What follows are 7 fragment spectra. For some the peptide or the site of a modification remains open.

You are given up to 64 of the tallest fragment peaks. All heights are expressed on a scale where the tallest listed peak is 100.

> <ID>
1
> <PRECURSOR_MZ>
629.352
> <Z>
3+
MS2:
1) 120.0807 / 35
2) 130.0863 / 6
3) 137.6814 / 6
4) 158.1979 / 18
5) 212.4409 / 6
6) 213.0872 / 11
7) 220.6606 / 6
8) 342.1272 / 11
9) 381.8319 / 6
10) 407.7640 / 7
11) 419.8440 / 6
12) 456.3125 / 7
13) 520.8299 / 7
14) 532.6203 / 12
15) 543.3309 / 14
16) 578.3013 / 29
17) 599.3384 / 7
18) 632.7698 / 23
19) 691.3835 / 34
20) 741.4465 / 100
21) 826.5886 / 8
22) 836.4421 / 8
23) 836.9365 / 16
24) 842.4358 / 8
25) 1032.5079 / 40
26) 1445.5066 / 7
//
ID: NNLHVLPDELGDLPLVK
Match confidence: probable
Not ruled out: none in contention
Peak identities:
- y1-NH3, 130.0863
- int. PD, 213.0872
- int. PDE, 342.1272
- y4, 456.3125
- b5, 578.3013
- b6, 691.3835
- y7, 741.4465
- b9, 1032.5079

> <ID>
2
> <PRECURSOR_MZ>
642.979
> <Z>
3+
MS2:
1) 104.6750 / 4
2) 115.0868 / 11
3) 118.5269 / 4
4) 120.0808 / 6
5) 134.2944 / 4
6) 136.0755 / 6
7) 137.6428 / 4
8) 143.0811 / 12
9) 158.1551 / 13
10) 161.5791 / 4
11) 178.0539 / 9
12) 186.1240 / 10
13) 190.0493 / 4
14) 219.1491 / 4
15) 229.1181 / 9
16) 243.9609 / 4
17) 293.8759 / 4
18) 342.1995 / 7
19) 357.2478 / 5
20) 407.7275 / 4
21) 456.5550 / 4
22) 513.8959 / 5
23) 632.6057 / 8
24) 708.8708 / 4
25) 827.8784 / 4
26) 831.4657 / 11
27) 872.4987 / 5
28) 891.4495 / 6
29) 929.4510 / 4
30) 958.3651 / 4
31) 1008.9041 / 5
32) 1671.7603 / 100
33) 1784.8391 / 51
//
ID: AALRGGPEDAEVEVEPC[+57.0215]K
Match confidence: possible
Not ruled out: none in contention
Peak identities:
- a2, 115.0868
- b2, 143.0811
- int. EV, 229.1181
- y15-NH3++, 827.8784
- y15, 1671.7603
- y16, 1784.8391

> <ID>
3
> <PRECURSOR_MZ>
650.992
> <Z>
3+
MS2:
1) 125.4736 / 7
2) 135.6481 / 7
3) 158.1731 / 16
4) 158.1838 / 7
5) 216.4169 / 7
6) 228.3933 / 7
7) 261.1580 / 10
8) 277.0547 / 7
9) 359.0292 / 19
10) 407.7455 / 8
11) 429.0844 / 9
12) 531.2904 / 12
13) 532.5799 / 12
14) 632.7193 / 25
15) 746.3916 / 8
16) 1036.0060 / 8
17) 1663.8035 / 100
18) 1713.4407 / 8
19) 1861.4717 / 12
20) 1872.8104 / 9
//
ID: SSLGDMFSPIRDDAVVNK
Match confidence: possible
Not ruled out: none in contention
Peak identities:
- y2, 261.1580
- y13++, 746.3916
- y15, 1663.8035

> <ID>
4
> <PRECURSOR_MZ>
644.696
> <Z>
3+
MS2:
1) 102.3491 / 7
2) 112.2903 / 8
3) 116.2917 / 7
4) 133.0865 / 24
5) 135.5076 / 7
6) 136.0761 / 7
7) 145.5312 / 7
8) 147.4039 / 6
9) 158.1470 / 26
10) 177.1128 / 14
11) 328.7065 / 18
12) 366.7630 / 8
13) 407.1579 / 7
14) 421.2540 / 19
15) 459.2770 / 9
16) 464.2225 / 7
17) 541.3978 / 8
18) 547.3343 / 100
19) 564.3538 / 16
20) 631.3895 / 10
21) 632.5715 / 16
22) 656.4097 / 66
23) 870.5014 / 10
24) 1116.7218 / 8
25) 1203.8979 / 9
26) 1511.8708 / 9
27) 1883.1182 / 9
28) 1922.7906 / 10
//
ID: HGLIPLVNSMDVPGILTR
Match confidence: possible
Not ruled out: none in contention
Peak identities:
- y6++, 328.7065
- b4, 421.2540
- b6, 631.3895
- y6, 656.4097
- y8, 870.5014

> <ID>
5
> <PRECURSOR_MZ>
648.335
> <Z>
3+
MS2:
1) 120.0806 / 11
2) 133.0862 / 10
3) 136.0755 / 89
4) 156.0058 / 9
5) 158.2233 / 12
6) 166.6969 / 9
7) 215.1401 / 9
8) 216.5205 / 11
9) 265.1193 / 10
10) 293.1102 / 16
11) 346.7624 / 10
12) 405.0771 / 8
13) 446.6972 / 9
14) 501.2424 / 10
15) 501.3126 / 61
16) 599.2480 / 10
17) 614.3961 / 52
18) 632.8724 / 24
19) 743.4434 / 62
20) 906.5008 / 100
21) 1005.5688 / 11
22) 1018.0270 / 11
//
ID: ELFEQYGAVYEINVLR
Match confidence: probable
Not ruled out: none in contention
Peak identities:
- F immonium, 120.0806
- Y immonium, 136.0755
- a2, 215.1401
- int. YE-CO, 265.1193
- int. YE, 293.1102
- y4, 501.3126
- y5, 614.3961
- y6, 743.4434
- y7, 906.5008
- y8, 1005.5688

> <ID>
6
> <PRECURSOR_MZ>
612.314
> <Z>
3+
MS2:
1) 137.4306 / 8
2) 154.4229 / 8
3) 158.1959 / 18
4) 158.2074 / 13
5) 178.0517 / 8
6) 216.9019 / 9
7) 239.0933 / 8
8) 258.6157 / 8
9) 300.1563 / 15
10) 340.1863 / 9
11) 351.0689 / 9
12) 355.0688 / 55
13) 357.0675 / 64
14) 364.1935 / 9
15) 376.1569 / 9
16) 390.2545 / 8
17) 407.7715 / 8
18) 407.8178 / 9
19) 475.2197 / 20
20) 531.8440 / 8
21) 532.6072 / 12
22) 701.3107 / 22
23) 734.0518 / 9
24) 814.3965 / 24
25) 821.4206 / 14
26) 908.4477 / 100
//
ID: IDM[+15.9949]VPELLSSNLC[+57.0215]SLK
Match confidence: probable
Not ruled out: none in contention
Peak identities:
- int. PEL, 340.1863
- b3, 376.1569
- b4, 475.2197
- b6, 701.3107
- b7, 814.3965
- y7, 821.4206
- y8, 908.4477

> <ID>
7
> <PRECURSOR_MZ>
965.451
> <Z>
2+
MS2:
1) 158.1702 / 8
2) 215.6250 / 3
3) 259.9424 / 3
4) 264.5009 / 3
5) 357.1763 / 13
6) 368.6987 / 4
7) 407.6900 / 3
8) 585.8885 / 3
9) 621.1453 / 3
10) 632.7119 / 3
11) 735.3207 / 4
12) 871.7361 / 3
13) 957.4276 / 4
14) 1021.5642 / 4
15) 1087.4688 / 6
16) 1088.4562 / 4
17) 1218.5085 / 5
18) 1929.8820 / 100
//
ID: IENLELMSQHGC[+57.0215]NAWK
Match confidence: probable
Not ruled out: none in contention
Peak identities:
- b3, 357.1763
- y6, 735.3207
- y9, 1087.4688
- y10, 1218.5085

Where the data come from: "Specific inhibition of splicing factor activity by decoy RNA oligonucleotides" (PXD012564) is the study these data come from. The sample was prepared from Homo sapiens. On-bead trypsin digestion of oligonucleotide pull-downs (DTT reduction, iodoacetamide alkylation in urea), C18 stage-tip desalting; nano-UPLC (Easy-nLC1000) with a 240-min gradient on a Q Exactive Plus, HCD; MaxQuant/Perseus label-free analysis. Proteolysis: trypsin. Charge deconvolution was applied to those fragments whose charge was readable.